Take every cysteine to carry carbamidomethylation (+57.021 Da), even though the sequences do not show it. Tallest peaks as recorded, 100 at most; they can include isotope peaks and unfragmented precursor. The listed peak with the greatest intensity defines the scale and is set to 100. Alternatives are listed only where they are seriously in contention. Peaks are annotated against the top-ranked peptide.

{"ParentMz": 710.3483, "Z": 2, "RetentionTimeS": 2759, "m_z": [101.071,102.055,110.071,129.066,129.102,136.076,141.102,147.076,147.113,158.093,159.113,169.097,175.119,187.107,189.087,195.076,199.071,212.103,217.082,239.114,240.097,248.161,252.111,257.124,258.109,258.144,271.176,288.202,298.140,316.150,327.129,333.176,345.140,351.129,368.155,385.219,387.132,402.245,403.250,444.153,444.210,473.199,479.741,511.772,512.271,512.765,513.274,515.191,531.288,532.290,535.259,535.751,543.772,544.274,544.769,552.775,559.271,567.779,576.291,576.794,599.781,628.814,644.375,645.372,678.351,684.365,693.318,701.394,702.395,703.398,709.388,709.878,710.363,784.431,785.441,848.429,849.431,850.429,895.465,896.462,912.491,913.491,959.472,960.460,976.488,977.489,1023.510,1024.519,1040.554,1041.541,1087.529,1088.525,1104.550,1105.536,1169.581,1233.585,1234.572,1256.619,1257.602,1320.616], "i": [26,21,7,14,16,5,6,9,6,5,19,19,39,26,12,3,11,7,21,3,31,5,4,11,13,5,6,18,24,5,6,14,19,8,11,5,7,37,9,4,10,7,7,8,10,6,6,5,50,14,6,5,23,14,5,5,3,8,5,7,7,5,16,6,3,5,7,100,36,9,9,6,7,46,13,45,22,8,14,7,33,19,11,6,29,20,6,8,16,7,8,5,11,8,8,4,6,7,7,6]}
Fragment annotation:
- y1, 175.12
- y2, 288.20
- y3, 402.25
- y4, 531.29
- y5, 644.38
- y6, 701.39
- y7, 848.43
- y8, 976.49
- y9, 1104.55
- y9^2+, 552.78
- y10, 1233.59
- y11, 1320.62
- b2, 187.11
- b3, 316.15
- b4, 444.21
- y1-17, 158.09
- y2-17, 271.18
- y3-17, 385.22
- y4-18, 513.27
- y6-17, 684.37
- y7-64, 784.43
- y8-64, 912.49
- y8-18^2+, 479.74
- y9-64, 1040.55
- y9-17, 1087.53
- y9-18^2+, 543.77
- y11-64, 1256.62
- b2-18, 169.10
- b3-18, 298.14
- a2, 159.11
- precursor-64^2+, 678.35
- internal SE-28, 189.09
- internal SE-18, 199.07
- internal SE, 217.08
- internal EQ-18, 240.10
- internal QQ, 257.12
- internal EQ, 258.11
- internal SEQ-18, 327.13
- internal SEQ, 345.14
- internal SEQQ, 473.20
- Imm-Q, 101.07
- Imm-E, 102.06
- y3 isotope, 403.25
- y4 isotope, 532.29
- y9-18^2+ isotope, 544.27
- y6 isotope, 702.40
- y6 2nd isotope, 703.40
- y7-64 isotope, 785.44
- y7 isotope, 849.43
- y7 2nd isotope, 850.43
- y8-64 isotope, 913.49
- y8 isotope, 977.49
- y9-17 isotope, 1088.53
Suggested sequence: VSEQQM(+15.99)GLENLR
Confidence: 99%
Elemental formula: C57H98N18O22S | Monoisotopic mass: 1418.6824 Da | Precursor error: -0.2 ppm | Matched intensity: 74% | Backbone bonds with an ion: 11 of 11 | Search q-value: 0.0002 | From protein: Uncharacterized protein (D9Q98_006174, A0A9D4TY67) | Position in protein: 154-165 | Species: Chlorella vulgaris | Measured neutral mass: 1418.682 Da | Order not fixed by the main ion series: none

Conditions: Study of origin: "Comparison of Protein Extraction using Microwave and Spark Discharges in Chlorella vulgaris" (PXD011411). This sample is of Chlorella vulgaris origin. Experimental condition: material: whole cells; treatment: spark discharge; extract: pellet; time: directly processed. Enzymatic digestion was performed using trypsin. These are HCD spectra acquired on Q Exactive.